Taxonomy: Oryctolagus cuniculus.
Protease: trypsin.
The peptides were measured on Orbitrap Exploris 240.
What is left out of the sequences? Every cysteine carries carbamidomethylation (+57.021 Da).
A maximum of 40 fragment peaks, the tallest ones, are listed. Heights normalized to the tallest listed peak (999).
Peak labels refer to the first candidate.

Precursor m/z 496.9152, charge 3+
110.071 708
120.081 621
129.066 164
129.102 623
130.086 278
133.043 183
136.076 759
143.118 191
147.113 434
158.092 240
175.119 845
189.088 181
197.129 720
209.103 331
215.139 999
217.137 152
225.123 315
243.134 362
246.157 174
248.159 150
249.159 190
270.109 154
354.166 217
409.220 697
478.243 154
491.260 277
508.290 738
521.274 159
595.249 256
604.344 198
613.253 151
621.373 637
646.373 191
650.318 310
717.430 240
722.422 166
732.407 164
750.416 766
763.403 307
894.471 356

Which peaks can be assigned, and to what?
147.11: y1, 248.16: y2, 521.27: y4, 650.32: y5, 763.40: y6, 209.10: b2, 613.25: b6, 129.10: y1-H2O, 130.09: y1-NH3, 595.25: b6-H2O, 110.07: imm(H), 133.04: imm(C(cam))

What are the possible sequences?
  HATDTSLIECLTK (0.99)
Probably mixed in: ELELVYAR (2+, m/z 496.77): 175.12: y1, 243.13: b2, 246.16: y2, 409.22: y3, 508.29: y4, 621.37: y5, 750.42: y6